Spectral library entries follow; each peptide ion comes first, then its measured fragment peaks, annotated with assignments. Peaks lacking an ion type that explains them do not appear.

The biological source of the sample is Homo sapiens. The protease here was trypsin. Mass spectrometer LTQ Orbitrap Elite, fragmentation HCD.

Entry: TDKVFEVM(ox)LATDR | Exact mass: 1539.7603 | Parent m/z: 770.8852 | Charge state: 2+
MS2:
120.081 → 159 <immonium F>
175.119 → 273 <y1>
327.167 → 90 <b3-H2O>
345.176 → 281 <b3>
416.252 → 84 <a4>
426.234 → 209 <b4-H2O>
444.248 → 501 <b4>
462.231 → 82 <y4>
575.314 → 82 <y5>
662.851 → 187 <y11++>
720.360 → 89 <b6>
722.360 → 191 <y6>
738.895 → 134 <precursor-CH4SO++>
761.881 → 143 <precursor-H2O++>
819.424 → 108 <b7>
821.423 → 254 <y7>
950.470 → 219 <y8>
1033.531 → 670 <y9-CH4SO>
1097.530 → 999 <y9>
1132.595 → 287 <y10-CH4SO>
1196.609 → 287 <y10>
//
Certainty: confident

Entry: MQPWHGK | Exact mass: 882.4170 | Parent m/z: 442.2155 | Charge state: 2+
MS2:
129.103 → 104 <y1-H2O>
130.086 → 36 <y1-NH3>
147.113 → 42 <y1>
159.093 → 12 <immonium W>
186.124 → 16 <y2-H2O>
204.135 → 62 <y2>
232.112 → 33 <a2>
243.080 → 193 <b2-NH3>
256.146 → 19 <internal PW-CO>
260.107 → 281 <b2>
284.141 → 23 <internal PW>
312.668 → 88 <y5++>
323.183 → 62 <y3-H2O>
324.146 → 36 <internal WH>
341.193 → 435 <y3>
368.186 → 94 <y6-NH3++>
421.199 → 181 <internal PWH>
478.221 → 43 <internal PWHG>
527.274 → 103 <y4>
624.326 → 999 <y5>
735.359 → 97 <y6-NH3>
//
Certainty: confident

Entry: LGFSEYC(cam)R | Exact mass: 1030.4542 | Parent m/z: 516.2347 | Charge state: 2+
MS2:
120.081 → 999 <immonium F>
136.076 → 77 <immonium Y>
143.118 → 158 <a2>
158.093 → 54 <y1-NH3>
171.113 → 158 <b2>
175.119 → 142 <y1>
207.114 → 60 <internal FS-CO>
235.108 → 53 <internal FS>
318.122 → 39 <y2-NH3>
335.154 → 53 <y2>
481.185 → 53 <y3-NH3>
498.213 → 257 <y3>
627.255 → 248 <y4>
696.281 → 55 <y5-H2O>
714.288 → 833 <y5>
861.351 → 296 <y6>
918.376 → 729 <y7>
//
Certainty: confident

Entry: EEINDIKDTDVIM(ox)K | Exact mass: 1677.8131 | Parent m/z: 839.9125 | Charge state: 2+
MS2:
129.102 → 276 <y1-H2O>
130.086 → 69 <y1-NH3>
147.113 → 186 <y1>
228.132 → 61 <internal IN>
230.150 → 245 <y2-CH4SO>
231.096 → 99 <a2>
241.081 → 66 <b2-H2O>
259.093 → 340 <b2>
276.136 → 79 <y2-H2O>
294.149 → 495 <y2>
343.161 → 151 <internal IND>
354.165 → 68 <b3-H2O>
372.174 → 110 <b3>
407.233 → 211 <y3>
442.300 → 98 <y4-CH4SO>
506.302 → 156 <y4>
583.233 → 171 <b5-H2O>
601.245 → 212 <b5>
654.334 → 188 <y11++>
710.871 → 206 <y12++>
714.325 → 101 <b6>
722.362 → 100 <y6>
807.913 → 999 <precursor-CH4SO++>
819.376 → 56 <y7-H2O>
830.913 → 326 <precursor-H2O++>
831.413 → 392 <precursor-NH3++>
837.407 → 223 <y7>
901.501 → 197 <y8-CH4SO>
957.457 → 77 <b8>
965.502 → 302 <y8>
1078.578 → 142 <y9>
1129.608 → 75 <y10-CH4SO>
1155.494 → 87 <b10-H2O>
1173.523 → 227 <b10>
1193.597 → 114 <y10>
1254.563 → 66 <b11-H2O>
1272.592 → 150 <b11>
1307.662 → 146 <y11>
1385.673 → 137 <b12>
//
Certainty: confident